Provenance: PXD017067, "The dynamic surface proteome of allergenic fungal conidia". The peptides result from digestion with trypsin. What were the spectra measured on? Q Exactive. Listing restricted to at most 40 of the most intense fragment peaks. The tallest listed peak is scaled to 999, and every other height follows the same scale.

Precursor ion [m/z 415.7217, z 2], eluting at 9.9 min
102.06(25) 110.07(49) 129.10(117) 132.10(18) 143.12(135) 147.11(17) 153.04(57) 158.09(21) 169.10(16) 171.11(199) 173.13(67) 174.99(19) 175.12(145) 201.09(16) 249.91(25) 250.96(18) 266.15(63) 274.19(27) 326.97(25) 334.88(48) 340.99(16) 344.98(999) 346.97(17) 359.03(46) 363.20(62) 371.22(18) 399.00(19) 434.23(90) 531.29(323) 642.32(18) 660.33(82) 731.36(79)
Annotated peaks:
175.12: y1 +R
363.20: y3 +ST
434.23: y4 +A
531.29: y5 +P
266.15: y5^2+
660.33: y6 +E
731.36: y7 +A
171.11: b2 +VA
158.09: y1-NH3
642.32: y6-H2O
143.12: a2
169.10: int(PA)
201.09: int(AE)
102.06: imm E
Top candidate: VAEPASTR [99%]
Mods: none
Molecular formula: C34H59N11O13
Theoretical neutral mass: 829.4294 Da
Mass error: -0.6 ppm
Protein match: Uncharacterized protein (AFUA_2G05635, A4D9W2)
Position in protein: 85-92
Specificity: one end was not made by the enzyme
Residues whose order the peaks leave open: S6-T7